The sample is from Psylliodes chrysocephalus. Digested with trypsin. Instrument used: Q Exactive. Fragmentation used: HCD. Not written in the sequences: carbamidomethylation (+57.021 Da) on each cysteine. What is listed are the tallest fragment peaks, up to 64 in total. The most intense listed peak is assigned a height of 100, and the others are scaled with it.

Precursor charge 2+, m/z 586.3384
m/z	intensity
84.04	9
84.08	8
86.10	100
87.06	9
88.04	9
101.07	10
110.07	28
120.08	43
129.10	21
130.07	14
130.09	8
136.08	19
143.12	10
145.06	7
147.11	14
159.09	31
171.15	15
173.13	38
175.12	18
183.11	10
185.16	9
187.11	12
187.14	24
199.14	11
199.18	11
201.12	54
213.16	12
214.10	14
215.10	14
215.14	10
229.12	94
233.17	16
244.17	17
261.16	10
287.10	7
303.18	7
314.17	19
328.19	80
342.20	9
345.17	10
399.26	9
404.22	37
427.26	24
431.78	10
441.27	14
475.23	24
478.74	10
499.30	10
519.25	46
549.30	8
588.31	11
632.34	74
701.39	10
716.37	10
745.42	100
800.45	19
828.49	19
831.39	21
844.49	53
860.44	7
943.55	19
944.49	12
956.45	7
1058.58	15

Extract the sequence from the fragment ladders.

Precursor m/z 586.3384 at 2+ works out to 1170.662 Da neutral mass.

Starting from water plus a proton (19.018), the y series reads from the C-terminus:
y1 175.12: +156.10 = R
y? 303.18: +128.06 = a mass that would fit Q, or A + G
y? 404.22: +101.04 = T
y? 519.25: +115.03 = D
y? 632.34: +113.09 = L/I
y? 745.42: +113.08 = L/I
y? 844.49: +99.07 = V
y? 943.55: +99.06 = V
y? 1058.58: +115.03 = D
Last y ion to MH+: 113.09 = L/I

b ladder as read from the N-terminus, with a proton (1.007) as the base:
b2 229.12: +228.11 = a mass that would fit D + L/I, or E + V, or M + P
b3 328.19: +99.07 = V
b4 427.26: +99.07 = V

Partial sequence: LDVVLLDT[128.06 Da]R. Each L may be isoleucine.

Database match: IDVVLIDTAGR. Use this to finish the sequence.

128.06 = AG (calculated 128.059)
The peptide's calculated mass is 1170.661 Da.

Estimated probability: 0.99
What each peak is:
y1	175.12
y3	303.18
y4	404.22
y5	519.25
y6	632.34
y7	745.42
y8	844.49
y9	943.55
y10	1058.58
b2	229.12
b3	328.19
b4	427.26
a2	201.12
a4	399.26
internal VV-28	171.15
internal VL-28	185.16
internal DV-28	187.11
internal VV	199.14
internal VL	213.16
internal DV	215.10
internal DVV	314.17
internal LID	342.20
internal VLID	441.27
imm. L/I	86.10
imm. D	88.04